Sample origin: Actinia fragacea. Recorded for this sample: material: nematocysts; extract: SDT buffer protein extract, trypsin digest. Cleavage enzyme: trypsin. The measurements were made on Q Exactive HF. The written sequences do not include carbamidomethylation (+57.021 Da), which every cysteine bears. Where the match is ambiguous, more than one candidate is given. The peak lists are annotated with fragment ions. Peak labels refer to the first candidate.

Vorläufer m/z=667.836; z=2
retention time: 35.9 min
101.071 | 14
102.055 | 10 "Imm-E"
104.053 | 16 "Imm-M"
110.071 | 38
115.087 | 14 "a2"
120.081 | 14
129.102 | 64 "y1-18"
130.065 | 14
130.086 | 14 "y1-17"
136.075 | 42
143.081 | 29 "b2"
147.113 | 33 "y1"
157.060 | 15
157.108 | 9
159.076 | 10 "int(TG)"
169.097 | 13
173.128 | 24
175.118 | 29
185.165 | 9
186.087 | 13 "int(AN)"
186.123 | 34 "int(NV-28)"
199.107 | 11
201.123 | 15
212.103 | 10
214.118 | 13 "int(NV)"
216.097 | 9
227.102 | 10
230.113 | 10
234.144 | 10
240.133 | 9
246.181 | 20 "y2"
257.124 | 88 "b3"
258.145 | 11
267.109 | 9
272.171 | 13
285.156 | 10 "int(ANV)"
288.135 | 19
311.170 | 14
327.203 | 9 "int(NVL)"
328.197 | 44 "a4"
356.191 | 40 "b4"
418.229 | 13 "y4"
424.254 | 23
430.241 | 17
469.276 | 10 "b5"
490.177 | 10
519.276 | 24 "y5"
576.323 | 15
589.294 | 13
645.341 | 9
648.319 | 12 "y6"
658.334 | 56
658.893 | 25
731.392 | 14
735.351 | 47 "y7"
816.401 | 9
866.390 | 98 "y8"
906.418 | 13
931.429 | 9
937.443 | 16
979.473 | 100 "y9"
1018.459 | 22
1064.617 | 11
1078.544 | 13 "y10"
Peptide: AANVLMSETGDVK - 0.99
Modifications: none | Theoretical neutral mass: 1333.6548 Da | Explained intensity: 55% | Backbone bonds with an ion: 10 of 12 | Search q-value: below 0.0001